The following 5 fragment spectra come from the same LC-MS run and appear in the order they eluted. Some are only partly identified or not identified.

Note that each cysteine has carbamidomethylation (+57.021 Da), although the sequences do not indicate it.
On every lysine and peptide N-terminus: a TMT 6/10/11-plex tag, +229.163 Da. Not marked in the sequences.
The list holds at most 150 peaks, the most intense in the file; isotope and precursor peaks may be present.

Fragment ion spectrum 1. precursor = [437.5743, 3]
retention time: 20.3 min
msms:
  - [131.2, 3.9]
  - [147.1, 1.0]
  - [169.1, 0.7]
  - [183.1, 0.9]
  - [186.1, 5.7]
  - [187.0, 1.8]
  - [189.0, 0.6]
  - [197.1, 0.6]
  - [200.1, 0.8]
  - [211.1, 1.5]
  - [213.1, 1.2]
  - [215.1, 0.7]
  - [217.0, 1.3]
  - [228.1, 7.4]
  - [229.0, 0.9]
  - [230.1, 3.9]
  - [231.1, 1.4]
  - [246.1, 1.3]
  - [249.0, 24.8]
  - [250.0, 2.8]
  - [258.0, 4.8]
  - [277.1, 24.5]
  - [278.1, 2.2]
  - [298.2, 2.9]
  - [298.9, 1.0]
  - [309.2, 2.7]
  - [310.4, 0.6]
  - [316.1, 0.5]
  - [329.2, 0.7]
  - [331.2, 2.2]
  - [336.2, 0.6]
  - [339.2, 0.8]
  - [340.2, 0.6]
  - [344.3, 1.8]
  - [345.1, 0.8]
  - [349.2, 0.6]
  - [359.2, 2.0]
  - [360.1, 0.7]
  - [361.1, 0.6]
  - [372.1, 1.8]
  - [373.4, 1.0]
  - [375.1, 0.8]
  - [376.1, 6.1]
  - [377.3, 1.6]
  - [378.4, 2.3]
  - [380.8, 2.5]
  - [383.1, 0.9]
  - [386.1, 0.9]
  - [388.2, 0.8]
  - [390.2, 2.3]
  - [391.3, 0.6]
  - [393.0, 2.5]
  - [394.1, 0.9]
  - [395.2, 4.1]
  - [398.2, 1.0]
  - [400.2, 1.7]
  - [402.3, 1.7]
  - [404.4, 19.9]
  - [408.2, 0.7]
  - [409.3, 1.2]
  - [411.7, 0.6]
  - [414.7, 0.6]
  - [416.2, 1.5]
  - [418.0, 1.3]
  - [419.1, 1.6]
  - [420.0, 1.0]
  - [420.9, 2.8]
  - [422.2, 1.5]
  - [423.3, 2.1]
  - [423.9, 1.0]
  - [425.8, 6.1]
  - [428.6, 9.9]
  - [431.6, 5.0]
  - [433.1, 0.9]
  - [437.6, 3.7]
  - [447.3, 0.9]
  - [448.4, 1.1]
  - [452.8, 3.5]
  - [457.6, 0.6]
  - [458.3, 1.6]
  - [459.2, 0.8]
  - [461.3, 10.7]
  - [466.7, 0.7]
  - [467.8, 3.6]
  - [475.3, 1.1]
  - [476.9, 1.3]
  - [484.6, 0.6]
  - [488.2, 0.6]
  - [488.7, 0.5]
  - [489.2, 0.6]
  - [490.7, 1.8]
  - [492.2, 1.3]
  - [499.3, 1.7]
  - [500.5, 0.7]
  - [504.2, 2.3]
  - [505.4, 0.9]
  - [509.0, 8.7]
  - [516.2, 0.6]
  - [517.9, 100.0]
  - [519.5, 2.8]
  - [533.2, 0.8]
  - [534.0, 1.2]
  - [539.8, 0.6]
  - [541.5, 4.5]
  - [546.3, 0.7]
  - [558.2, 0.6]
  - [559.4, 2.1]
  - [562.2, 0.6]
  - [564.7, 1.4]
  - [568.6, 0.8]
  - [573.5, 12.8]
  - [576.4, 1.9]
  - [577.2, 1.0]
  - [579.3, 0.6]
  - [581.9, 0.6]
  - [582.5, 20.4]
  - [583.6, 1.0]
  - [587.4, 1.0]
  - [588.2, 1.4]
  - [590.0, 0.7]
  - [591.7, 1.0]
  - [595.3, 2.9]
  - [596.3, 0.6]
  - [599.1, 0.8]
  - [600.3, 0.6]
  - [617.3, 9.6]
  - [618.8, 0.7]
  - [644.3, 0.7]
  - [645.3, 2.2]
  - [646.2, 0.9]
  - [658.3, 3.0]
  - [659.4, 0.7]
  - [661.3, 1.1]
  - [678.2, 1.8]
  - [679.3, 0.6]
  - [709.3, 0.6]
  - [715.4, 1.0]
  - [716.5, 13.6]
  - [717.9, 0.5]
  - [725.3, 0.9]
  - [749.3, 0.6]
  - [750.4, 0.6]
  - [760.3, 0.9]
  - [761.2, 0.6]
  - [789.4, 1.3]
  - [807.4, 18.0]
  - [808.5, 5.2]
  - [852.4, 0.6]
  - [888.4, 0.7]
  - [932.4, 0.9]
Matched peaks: no ion series assigned
Interpretation: unidentified

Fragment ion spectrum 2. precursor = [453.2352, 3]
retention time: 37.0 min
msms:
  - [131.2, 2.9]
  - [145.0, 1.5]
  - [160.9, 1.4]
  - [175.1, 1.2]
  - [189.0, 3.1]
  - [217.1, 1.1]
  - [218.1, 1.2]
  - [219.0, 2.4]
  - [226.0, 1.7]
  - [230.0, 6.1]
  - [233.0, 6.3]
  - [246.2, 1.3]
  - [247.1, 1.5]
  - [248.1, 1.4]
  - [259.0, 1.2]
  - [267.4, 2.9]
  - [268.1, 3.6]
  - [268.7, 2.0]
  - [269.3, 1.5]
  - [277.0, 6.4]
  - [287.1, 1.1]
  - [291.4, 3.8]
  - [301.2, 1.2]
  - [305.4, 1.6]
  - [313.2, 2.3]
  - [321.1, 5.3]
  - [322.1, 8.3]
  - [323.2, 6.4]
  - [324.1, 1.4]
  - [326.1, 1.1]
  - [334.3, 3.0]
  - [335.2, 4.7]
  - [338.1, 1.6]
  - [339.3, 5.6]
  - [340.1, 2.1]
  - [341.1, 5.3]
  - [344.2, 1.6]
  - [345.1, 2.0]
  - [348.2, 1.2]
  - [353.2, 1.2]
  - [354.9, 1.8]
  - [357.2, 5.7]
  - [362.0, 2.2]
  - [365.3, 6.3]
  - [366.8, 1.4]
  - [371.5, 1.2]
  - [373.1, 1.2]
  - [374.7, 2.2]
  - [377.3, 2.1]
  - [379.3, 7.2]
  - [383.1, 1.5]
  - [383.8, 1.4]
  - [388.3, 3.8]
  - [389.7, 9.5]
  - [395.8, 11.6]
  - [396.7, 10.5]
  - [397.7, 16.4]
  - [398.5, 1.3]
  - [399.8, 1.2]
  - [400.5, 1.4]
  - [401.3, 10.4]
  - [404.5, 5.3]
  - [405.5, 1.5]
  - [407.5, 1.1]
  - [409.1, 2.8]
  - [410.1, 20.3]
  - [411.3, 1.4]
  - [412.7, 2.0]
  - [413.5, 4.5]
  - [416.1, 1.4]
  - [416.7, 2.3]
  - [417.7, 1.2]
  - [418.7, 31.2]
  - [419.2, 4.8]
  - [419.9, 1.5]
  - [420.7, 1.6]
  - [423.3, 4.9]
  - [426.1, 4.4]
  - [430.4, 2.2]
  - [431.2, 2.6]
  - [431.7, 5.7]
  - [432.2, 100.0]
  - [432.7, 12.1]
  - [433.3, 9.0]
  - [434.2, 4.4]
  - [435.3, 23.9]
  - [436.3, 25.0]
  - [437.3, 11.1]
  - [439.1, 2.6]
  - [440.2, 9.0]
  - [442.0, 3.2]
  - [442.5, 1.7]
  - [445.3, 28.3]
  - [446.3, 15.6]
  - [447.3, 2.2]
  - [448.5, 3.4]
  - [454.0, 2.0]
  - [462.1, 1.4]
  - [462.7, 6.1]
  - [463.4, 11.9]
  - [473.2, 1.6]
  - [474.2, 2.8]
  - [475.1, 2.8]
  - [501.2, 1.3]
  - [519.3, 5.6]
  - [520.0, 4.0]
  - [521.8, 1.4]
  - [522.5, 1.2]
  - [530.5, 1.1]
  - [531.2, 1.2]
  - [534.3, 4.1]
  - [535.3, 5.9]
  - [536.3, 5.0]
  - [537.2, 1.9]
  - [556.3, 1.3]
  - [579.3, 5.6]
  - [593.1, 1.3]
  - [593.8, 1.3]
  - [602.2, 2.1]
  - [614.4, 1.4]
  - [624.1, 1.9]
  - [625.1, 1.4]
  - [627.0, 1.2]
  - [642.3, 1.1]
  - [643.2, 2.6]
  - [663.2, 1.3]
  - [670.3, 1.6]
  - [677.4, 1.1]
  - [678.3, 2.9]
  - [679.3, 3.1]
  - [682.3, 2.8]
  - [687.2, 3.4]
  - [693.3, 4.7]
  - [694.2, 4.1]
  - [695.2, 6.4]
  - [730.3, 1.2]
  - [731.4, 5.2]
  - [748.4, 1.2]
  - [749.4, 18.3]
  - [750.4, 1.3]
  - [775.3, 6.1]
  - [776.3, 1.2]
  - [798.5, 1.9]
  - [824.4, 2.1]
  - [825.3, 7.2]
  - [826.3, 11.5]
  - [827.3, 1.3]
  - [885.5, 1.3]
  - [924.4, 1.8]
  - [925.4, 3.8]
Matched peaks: no ion series assigned
Interpretation: no peptide assigned

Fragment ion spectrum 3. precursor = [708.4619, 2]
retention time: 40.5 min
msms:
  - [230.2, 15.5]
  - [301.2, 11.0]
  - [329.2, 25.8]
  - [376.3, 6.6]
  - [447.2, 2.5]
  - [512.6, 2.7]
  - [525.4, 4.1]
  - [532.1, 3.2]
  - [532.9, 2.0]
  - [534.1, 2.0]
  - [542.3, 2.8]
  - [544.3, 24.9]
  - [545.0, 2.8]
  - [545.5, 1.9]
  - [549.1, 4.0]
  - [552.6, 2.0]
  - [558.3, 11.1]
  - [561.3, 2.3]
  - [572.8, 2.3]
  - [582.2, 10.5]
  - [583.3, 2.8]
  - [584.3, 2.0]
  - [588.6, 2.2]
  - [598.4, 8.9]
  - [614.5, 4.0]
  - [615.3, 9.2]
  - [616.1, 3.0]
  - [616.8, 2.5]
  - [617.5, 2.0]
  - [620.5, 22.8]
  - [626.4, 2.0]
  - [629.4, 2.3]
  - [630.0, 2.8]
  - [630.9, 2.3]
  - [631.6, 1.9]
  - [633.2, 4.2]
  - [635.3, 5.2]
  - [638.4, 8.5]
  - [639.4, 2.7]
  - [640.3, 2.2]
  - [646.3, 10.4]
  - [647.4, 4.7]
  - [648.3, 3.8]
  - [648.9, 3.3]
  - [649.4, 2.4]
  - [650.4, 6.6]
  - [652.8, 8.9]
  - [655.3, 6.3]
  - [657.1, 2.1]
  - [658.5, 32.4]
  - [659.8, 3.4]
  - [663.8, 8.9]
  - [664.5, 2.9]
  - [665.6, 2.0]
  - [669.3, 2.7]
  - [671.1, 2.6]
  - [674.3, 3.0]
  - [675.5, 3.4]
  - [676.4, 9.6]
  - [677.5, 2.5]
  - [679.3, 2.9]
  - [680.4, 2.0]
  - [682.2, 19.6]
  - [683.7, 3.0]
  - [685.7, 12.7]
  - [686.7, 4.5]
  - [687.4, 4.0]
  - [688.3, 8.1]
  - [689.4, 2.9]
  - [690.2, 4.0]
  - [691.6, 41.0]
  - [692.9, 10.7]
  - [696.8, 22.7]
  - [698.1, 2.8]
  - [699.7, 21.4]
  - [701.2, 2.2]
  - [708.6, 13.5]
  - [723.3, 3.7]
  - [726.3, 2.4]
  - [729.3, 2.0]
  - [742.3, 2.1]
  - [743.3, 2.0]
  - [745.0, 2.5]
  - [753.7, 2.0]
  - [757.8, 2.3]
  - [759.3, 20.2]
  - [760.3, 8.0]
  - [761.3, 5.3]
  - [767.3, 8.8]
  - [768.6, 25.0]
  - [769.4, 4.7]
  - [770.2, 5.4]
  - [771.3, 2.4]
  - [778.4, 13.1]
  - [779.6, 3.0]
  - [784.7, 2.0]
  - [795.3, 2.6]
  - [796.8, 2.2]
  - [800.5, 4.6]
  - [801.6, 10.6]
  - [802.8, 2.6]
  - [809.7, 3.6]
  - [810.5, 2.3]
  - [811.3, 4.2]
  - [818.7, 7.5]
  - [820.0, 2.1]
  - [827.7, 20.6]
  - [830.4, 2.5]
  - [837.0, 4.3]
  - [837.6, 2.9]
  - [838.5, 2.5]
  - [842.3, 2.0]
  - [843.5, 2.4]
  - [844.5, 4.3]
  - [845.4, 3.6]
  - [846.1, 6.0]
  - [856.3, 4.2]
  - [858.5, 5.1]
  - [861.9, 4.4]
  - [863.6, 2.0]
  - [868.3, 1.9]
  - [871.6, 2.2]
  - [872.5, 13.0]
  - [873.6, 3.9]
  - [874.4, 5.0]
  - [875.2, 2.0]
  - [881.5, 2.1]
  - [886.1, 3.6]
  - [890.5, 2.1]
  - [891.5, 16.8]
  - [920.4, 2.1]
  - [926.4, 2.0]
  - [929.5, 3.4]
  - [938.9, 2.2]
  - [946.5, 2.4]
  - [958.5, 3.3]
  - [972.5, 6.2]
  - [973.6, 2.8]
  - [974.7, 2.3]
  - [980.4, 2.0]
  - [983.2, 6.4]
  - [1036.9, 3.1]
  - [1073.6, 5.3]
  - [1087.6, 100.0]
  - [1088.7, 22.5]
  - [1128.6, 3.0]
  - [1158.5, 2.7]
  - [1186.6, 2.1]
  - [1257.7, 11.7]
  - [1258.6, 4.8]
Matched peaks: 301.2 -> a1+, 329.2 -> b1+, 376.3 -> y1+, 447.2 -> y2+, 525.4 -> b3+, 544.3 -> y3+, 598.4 -> y4-NH3+, 615.3 -> y4+, 638.4 -> b4+, 639.4 -> b4+ isotope, 699.7 -> parent-H2O++, 778.4 -> y5+, 779.6 -> y5+ isotope, 801.6 -> b5+, 872.5 -> b6+, 873.6 -> b6+ isotope, 891.5 -> y6+, 1087.6 -> y8+, 1088.7 -> y8+ isotope
Interpretation: VPVIYAPAK - moderate

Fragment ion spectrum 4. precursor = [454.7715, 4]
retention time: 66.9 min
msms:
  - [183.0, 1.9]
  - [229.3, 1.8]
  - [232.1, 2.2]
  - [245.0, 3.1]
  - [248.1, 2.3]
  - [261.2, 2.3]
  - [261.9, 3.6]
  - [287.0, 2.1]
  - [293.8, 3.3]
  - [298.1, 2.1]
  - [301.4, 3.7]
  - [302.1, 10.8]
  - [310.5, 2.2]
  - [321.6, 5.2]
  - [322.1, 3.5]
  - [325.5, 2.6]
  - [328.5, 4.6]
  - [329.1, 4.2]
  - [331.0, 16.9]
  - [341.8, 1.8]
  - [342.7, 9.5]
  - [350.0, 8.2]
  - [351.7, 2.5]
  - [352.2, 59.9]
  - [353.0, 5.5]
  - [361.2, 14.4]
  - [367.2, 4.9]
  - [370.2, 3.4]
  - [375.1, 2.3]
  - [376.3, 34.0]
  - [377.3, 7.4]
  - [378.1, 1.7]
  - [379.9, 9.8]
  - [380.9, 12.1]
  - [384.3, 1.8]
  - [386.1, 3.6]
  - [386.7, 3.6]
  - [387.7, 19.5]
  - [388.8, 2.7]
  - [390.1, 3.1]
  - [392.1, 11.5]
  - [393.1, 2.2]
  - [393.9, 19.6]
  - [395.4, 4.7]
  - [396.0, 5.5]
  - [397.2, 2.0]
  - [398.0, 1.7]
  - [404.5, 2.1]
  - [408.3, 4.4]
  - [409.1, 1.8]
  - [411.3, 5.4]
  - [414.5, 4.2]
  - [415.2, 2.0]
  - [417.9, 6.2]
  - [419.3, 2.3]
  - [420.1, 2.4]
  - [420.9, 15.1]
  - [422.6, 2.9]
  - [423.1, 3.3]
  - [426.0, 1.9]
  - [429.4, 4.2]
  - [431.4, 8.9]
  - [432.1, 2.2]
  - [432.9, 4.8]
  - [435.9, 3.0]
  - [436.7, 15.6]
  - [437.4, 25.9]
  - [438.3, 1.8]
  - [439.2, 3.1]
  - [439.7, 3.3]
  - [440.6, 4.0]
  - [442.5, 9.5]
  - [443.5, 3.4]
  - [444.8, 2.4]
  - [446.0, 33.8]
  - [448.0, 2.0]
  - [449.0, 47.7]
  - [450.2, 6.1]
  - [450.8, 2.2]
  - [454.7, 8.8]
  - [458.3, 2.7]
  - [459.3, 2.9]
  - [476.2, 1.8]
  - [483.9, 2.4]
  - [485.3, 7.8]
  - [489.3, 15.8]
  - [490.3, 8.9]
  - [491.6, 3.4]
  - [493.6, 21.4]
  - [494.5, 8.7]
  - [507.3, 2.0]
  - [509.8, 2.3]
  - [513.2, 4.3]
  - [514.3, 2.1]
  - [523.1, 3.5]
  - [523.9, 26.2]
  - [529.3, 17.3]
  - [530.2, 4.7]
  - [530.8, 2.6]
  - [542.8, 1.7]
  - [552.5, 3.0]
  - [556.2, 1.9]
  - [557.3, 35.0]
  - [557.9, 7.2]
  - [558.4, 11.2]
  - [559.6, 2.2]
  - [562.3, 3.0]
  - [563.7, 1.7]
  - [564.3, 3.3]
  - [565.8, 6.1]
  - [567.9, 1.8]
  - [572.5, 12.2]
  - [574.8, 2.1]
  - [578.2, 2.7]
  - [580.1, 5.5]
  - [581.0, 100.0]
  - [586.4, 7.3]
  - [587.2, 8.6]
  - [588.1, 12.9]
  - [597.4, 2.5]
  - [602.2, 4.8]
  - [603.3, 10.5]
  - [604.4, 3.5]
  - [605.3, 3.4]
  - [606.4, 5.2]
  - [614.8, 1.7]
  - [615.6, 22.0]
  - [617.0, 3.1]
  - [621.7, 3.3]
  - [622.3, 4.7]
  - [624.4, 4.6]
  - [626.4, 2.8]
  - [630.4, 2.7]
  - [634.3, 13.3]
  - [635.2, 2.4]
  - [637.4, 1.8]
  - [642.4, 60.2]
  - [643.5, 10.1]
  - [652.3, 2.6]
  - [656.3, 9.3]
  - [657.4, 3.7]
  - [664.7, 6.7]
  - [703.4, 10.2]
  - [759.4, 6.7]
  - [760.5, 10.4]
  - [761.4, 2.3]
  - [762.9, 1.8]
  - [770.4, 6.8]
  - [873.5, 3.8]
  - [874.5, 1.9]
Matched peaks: 376.3 -> y1+, 377.3 -> y1+ isotope, 436.7 -> y5++, 449.0 -> y9+++, 489.3 -> y2+, 529.3 -> b7++, 572.5 -> y7++, 603.3 -> y3+, 604.4 -> y3+ isotope, 656.3 -> b4-NH3+, 657.4 -> b4-NH3+ isotope, 759.4 -> y4+
Interpretation: NQNSRDIRNIK - high
Modified residues: only the fixed ones

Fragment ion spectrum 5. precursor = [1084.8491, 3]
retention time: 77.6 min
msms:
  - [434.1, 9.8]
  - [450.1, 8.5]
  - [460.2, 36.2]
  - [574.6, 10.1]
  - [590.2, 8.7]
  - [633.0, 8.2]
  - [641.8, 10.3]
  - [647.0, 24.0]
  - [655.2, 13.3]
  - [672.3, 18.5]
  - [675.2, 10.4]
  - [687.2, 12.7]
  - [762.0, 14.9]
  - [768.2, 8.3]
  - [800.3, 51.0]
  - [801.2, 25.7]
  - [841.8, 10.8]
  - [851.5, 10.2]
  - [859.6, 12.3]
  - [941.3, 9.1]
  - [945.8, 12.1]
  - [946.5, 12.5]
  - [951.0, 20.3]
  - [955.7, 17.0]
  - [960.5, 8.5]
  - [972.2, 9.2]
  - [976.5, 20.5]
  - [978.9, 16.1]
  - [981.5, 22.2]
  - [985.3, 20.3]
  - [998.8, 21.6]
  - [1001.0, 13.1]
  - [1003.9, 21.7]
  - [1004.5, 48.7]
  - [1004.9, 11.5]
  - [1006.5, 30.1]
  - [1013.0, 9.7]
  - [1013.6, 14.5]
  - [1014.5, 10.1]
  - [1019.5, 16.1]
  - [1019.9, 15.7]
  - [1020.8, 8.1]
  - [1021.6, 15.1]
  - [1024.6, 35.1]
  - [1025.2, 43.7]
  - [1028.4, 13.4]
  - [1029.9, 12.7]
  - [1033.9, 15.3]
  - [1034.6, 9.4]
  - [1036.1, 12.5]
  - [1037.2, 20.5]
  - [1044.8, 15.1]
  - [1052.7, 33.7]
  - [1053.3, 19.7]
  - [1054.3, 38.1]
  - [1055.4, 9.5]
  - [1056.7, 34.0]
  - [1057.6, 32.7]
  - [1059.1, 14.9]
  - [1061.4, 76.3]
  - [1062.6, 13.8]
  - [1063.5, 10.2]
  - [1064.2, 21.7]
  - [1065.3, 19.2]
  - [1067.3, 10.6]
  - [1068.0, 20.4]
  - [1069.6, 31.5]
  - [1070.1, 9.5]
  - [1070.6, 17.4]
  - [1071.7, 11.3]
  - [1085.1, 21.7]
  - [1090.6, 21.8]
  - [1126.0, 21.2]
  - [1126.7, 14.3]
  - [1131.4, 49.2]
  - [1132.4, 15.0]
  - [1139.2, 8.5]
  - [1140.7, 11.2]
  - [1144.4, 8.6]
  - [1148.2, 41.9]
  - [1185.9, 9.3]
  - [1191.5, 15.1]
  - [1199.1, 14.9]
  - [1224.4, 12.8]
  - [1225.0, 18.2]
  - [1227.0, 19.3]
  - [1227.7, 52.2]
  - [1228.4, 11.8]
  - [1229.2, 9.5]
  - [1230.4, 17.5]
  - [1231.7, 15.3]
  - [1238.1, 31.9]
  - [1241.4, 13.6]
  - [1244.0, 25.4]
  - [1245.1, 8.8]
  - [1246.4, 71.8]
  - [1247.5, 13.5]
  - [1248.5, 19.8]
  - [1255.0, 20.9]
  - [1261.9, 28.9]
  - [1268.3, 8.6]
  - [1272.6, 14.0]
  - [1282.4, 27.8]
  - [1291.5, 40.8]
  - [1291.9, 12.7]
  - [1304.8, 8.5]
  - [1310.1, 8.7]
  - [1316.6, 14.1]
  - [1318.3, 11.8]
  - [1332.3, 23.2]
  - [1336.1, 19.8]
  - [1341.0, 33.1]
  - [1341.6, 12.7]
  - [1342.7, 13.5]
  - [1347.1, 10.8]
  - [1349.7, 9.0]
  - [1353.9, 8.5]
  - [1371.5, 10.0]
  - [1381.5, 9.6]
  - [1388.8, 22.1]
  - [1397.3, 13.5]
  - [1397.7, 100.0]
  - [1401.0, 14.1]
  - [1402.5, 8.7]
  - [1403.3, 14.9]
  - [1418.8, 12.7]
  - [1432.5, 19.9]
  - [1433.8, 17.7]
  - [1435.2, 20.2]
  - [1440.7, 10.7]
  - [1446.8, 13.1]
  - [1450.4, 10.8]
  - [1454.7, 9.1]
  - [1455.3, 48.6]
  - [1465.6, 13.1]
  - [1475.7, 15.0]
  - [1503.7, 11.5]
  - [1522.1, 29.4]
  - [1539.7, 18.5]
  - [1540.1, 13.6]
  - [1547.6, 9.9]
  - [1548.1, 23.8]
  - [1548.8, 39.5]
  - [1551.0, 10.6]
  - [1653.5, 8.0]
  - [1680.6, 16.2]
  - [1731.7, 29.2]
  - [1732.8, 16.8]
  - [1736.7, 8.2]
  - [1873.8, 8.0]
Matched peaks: no ion series assigned
Interpretation: unknown

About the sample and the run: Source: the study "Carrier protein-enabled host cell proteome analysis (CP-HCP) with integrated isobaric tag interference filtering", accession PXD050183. The sample originates from Escherichia coli. The study tests how a high-abundance recombinant protein (BSA) interferes with quantification of E. coli host cell proteins in TMT-multiplexed carrier-proteome experiments. It compares MS2 and MS3 (SPS with real-time search) acquisition methods and introduces an interference detection channel to flag co-isolation and co-fragmentation. Sample conditions: strain: DH5-alpha; material: cell lysate digest; medium: LB broth. Digested with trypsin. The instrument was Orbitrap Fusion, and the fragmentation method was CID. Fragment tolerance: 0.5 m/z.